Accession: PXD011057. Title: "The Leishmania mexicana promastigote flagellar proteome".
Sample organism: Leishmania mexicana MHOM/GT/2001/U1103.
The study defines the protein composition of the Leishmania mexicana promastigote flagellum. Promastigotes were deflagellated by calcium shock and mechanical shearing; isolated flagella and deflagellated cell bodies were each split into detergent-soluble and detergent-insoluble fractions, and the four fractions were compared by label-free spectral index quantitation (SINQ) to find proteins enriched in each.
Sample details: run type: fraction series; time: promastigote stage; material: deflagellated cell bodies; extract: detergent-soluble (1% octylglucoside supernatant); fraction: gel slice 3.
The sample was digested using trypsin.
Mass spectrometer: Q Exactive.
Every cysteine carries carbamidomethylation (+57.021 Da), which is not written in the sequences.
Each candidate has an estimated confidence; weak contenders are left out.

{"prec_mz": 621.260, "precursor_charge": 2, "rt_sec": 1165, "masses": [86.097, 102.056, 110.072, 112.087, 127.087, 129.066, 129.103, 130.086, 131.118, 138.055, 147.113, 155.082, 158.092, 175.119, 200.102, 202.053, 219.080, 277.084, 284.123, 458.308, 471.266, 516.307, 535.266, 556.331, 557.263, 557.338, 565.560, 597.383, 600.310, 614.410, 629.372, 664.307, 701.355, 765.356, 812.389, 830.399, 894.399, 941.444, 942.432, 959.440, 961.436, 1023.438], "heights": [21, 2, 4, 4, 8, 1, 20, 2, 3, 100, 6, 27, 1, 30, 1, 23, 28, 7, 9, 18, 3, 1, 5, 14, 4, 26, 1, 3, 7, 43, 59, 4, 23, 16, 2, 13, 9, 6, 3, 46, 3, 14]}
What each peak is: [(175.119, "y1 +R"), (535.266, "y4 +NVM[Oxidation]"), (664.307, "y5 +E"), (765.356, "y6 +T"), (894.399, "y7 +E"), (1023.438, "y8 +E"), (219.080, "b2 +AM[Oxidation]"), (158.092, "y1-NH3"), (471.266, "y4-CH4SO"), (600.310, "y5-CH4SO"), (701.355, "y6-CH4SO"), (830.399, "y7-CH4SO"), (959.440, "y8-CH4SO"), (155.082, "b2-CH4SO"), (284.123, "b3-CH4SO"), (102.056, "imm E"), (112.087, "imm R-NH3")]
Top hit: AM[Oxidation]EETENVM[Oxidation]R
Confidence in the match: secure
Monoisotopic mass: 1240.5064 Da; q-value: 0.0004; Protein: ATP-dependent RNA helicase (LMXM_30_0250, E9B1H5); Species: Leishmania mexicana; Residues whose order the peaks leave open: A1-M2, N7-M9